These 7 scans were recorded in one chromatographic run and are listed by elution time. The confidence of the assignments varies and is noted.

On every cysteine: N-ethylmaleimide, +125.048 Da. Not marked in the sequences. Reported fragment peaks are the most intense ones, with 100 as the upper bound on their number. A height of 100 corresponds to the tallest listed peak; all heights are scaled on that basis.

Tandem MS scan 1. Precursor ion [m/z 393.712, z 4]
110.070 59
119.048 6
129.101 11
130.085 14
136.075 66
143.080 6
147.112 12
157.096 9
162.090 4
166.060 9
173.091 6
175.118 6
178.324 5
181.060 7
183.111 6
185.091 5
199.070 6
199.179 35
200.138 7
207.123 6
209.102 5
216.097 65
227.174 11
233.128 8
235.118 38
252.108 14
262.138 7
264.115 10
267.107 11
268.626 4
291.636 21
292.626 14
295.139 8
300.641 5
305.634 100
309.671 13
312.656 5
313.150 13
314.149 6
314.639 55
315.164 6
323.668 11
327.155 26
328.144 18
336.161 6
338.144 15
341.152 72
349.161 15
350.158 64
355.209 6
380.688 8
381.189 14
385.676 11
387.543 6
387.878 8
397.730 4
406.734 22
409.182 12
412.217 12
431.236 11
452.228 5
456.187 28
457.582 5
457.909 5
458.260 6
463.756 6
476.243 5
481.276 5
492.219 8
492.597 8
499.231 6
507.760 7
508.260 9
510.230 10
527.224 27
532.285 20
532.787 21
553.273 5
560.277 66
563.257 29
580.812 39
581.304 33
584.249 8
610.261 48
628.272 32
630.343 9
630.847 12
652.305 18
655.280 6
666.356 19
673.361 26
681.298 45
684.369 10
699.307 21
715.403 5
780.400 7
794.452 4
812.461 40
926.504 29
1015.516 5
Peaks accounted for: 110.070 Imm-H | 129.101 y1-18 | 130.085 y1-17 | 147.112 y1 | 157.096 a2 | 185.091 b2 | 262.138 y2 | 295.139 b3-18 | 313.150 b3 | 315.164 int(SQV) | 323.668 b6(2+) | 349.161 int(PHN) | 355.209 int(PTR) | 380.688 b7(2+) | 387.543 y10(3+) | 387.878 y10(3+)+i | 397.730 y7-18(2+) | 406.734 y7(2+) | 412.217 b4 | 458.260 y4 | 463.756 y8(2+) | 532.285 y9(2+) | 532.787 y9(2+)+i | 580.812 y10(2+) | 630.343 y11(2+) | 630.847 y11(2+)+i | 666.356 int(PTRPVD) | 715.403 y6 | 794.452 y7-18 | 812.461 y7 | 926.504 y8
Candidate sequences:
1. PSQVPHNPTRPVDK | 0.99

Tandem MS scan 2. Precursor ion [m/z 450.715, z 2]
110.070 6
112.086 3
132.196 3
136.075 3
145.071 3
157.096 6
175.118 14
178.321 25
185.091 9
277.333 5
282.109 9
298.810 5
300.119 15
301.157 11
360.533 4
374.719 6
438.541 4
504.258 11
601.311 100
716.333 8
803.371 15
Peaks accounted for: 112.086 Imm-R-17 | 157.096 a2 | 175.118 y1 | 185.091 b2 | 282.109 b3-18 | 300.119 b3 | 301.157 y5(2+) | 504.258 y4 | 601.311 y5 | 716.333 y6 | 803.371 y7
Candidate sequences:
1. PSDPPMTR | 0.99

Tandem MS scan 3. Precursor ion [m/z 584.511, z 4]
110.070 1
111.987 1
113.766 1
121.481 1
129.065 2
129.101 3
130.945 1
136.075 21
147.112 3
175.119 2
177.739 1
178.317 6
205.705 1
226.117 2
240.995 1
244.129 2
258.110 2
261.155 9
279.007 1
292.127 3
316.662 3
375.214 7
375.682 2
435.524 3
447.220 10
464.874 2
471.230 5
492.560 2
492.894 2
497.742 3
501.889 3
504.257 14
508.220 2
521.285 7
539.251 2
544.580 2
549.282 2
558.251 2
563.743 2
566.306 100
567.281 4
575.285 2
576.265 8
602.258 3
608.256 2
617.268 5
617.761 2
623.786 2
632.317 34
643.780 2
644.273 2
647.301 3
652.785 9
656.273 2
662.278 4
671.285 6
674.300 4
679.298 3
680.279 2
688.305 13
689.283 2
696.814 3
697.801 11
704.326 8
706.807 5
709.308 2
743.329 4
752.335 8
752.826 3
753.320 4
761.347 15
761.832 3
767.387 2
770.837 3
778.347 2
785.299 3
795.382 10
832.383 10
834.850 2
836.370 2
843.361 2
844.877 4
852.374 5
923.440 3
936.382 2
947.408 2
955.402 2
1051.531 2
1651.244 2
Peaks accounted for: none made
Candidate sequences: not identified

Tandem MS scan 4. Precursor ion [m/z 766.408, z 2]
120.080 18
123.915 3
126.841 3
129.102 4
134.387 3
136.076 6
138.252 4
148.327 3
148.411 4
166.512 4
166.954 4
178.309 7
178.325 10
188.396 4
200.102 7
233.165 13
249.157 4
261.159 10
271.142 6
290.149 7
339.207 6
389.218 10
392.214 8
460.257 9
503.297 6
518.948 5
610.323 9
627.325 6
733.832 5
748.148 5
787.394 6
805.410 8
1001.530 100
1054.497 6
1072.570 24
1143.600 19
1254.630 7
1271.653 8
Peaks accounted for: 120.080 Imm-F | 129.102 y1-18 | 200.102 int(QA) | 233.165 a2 | 261.159 b2 | 271.142 int(QAA) | 389.218 b3 | 392.214 y4 | 460.257 b4 | 610.323 int(PVEGQV) | 627.325 y13-18(2+) | 787.394 y8-18 | 805.410 y8 | 1001.530 y10 | 1072.570 y11 | 1143.600 y12 | 1254.630 y13-17 | 1271.653 y13
Candidate sequences:
1. FLQAAPVEGQVSTGK | 0.90

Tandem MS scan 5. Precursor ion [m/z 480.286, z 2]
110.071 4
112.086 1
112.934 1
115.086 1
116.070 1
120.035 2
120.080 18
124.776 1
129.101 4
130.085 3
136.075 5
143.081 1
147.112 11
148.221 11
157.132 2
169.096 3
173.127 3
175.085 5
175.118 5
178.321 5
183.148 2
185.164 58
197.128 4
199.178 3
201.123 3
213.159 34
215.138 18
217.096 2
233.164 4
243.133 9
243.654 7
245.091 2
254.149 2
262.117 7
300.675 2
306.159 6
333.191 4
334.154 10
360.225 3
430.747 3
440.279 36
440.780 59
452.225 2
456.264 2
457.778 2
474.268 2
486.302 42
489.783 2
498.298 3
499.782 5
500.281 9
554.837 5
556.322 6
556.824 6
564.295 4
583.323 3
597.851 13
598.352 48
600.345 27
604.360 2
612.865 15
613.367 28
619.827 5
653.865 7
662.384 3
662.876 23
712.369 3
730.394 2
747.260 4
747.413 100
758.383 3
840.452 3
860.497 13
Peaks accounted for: 112.086 Imm-R-17 | 120.080 Imm-F | 175.118 y1 | 185.164 a2 | 197.128 int(IT-18) | 213.159 b2 | 215.138 int(IT) | 243.654 y4(2+) | 262.117 int(FN) | 300.675 y5(2+) | 360.225 b3 | 430.747 y7(2+) | 456.264 b4-18 | 474.268 b4 | 486.302 y4 | 583.323 y5-17 | 600.345 y5 | 730.394 y6-17 | 747.413 y6 | 860.497 y7
Candidate sequences:
1. VLFNPITR | 0.95

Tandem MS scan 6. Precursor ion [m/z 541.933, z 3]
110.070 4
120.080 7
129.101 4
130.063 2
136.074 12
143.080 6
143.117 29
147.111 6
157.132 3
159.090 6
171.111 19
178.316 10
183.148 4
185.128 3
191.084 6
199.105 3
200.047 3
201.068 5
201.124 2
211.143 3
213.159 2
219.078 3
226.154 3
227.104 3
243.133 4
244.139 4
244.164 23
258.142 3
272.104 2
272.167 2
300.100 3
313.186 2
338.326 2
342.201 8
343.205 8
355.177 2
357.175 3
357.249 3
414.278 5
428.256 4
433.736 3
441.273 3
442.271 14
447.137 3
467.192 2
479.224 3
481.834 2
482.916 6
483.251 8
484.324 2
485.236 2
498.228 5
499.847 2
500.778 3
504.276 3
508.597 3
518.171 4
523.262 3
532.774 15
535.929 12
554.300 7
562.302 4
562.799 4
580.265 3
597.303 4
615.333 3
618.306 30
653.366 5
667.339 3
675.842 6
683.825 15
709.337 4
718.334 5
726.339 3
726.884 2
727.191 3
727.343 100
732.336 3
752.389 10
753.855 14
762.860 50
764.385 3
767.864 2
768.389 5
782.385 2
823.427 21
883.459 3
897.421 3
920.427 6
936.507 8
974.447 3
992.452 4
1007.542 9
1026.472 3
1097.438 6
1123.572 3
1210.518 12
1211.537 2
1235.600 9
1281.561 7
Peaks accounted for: 110.070 Imm-H | 129.101 y1-18 | 143.117 a2 | 147.111 y1 | 157.132 int(AI-28) | 171.111 b2 | 183.148 int(LP-28) | 185.128 int(AI) | 191.084 int(SM-28) | 201.068 int(SM-18) | 211.143 int(LP) | 219.078 int(SM) | 226.154 y2-18 | 243.133 int(EL) | 244.164 y2 | 258.142 b3 | 272.104 int(CA-28) | 300.100 int(CA) | 357.249 y3 | 447.137 int(SMC) | 504.276 y9(2+) | 518.171 int(ASMC) | 535.929 precursor-18(3+) | 615.333 y5 | 618.306 y10(2+) | 683.825 y11(2+) | 718.334 y12-18(2+) | 727.343 y12(2+) | 752.389 y6 | 753.855 y13-18(2+) | 762.860 y13(2+) | 823.427 y7 | 936.507 y8 | 1007.542 y9 | 1235.600 y10
Candidate sequences:
1. VASMCAIAHQ[Deamidated]ELPK | 0.98

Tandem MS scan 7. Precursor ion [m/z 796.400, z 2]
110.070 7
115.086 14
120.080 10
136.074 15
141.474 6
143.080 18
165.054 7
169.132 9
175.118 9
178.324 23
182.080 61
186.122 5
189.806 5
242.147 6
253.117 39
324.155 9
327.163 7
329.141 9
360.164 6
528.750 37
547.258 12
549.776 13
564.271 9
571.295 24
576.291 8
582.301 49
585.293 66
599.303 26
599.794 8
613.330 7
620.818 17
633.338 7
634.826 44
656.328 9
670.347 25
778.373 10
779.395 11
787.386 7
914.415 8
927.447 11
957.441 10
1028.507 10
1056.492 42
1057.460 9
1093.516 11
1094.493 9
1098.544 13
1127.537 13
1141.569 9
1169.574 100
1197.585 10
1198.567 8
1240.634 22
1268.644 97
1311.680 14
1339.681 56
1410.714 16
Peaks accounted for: 115.086 a2 | 136.074 Imm-Y | 143.080 b2 | 182.080 y1 | 242.147 int(VAA) | 253.117 y2 | 324.155 y3 | 329.141 b4 | 528.750 b10(2+) | 576.291 b11-18(2+) | 585.293 b11(2+) | 634.826 b12(2+) | 656.328 b7 | 670.347 b13(2+) | 787.386 precursor-18(2+) | 927.447 b9 | 1056.492 b10 | 1169.574 b11 | 1268.644 b12 | 1311.680 a13 | 1339.681 b13 | 1410.714 b14
Candidate sequences:
1. AAGEDIVRDELVAAY | 0.99

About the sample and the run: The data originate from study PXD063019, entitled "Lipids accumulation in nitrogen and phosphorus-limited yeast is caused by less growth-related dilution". Species in the dataset: Yarrowia lipolytica and Rhodotorula toruloides. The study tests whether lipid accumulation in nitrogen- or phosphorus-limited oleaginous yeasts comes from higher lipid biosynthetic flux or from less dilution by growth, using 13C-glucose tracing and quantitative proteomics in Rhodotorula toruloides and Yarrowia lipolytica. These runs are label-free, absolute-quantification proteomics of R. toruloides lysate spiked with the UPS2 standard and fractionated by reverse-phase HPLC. Experimental condition: strain: IFO0880; material: cells; method: label-free data-dependent acquisition, Orbitrap Fusion Lumos. Cleavage enzyme: trypsin. Fragmented using HCD.